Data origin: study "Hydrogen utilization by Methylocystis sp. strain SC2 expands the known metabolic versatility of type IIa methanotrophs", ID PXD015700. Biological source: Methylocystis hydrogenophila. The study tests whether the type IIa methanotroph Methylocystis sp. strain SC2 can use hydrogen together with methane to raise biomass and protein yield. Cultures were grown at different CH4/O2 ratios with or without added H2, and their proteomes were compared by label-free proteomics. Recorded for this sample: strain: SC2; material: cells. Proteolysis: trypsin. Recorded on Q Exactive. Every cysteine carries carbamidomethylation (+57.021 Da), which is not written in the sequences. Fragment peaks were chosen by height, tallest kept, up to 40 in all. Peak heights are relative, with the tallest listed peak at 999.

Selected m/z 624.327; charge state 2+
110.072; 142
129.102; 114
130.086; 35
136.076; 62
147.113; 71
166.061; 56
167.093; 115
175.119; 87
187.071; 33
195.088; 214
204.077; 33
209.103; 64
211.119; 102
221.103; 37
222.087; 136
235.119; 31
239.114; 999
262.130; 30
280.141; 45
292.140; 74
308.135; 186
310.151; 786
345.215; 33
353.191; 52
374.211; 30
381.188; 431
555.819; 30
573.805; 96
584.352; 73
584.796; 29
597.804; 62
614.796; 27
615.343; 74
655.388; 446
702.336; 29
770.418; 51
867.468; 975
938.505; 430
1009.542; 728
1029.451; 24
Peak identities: 175.119 is y1 +R; 374.211 is y4 +GAA; 584.352 is y6 +PI; 655.388 is y7 +A; 770.418 is y8 +D; 867.468 is y9 +P; 938.505 is y10 +A; 1009.542 is y11 +A; 573.805 is y12++ +H; 239.114 is b2 +TH; 310.151 is b3 +A; 381.188 is b4 +A; 221.103 is b2-H2O; 292.140 is b3-H2O; 211.119 is a2; 353.191 is a4; 187.071 is internal DA; 209.103 is internal HA; 280.141 is internal HAA; 110.072 is imm(H)
Proposed peptides:
* THAAPDAPIGAAR - 0.99
Mods: none
Chemical formula: C53H86N18O17
Monoisotopic mass: 1246.6418 Da
Share of listed intensity explained: 80%